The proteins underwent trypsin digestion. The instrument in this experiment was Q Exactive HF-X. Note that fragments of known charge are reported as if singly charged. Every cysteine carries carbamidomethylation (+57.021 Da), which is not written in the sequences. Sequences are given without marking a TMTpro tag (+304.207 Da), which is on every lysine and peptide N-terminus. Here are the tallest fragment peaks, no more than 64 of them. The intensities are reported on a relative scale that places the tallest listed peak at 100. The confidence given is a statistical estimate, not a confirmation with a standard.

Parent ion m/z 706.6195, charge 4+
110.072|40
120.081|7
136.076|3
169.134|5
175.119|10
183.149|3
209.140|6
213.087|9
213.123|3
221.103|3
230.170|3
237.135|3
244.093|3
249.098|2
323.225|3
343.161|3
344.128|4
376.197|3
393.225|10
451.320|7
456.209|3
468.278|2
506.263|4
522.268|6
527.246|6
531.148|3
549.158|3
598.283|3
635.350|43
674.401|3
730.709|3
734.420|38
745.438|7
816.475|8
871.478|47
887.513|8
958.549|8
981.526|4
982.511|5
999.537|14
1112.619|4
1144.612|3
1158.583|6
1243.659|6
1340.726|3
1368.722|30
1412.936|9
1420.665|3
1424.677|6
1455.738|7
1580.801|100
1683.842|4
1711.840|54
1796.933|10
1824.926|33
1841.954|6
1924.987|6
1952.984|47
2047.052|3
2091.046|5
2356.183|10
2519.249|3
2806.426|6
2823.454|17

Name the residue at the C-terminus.
Arginine, R.

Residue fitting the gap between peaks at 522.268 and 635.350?
That is a gap of 113.082, so it matches leucine or isoleucine (L/I) (residue mass 113.084).

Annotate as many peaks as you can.
y1 (175.119), y3 (393.225), y4 (522.268), y5 (635.350), y6 (734.420), y7 (871.478), y8 (999.537), y9 (1112.619), y10 (1243.659), y12 (1455.738), y21 (2356.183), b1 (468.278), b7^2 (506.263), b8 (1158.583), b10 (1368.722), b12 (1580.801), b13 (1711.840), b14 (1824.926), b15 (1952.984), y3-NH3 (376.197), y8-H2O (981.526), y8-NH3 (982.511), a10 (1340.726), a13 (1683.842), a14 (1796.933), a15 (1924.987), parent (2823.454), int(HV-CO) (209.140), int(PD) (213.087), int(HV) (237.135), int(GAD) (244.093), int(PDM) (344.128), imm. H (110.072), imm. F (120.081), imm. Y (136.076)

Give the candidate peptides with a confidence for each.
YGSGADRFPLPDMLQHVLEFAR
Est. probability: 99%

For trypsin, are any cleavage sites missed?
After R7; 1 in total.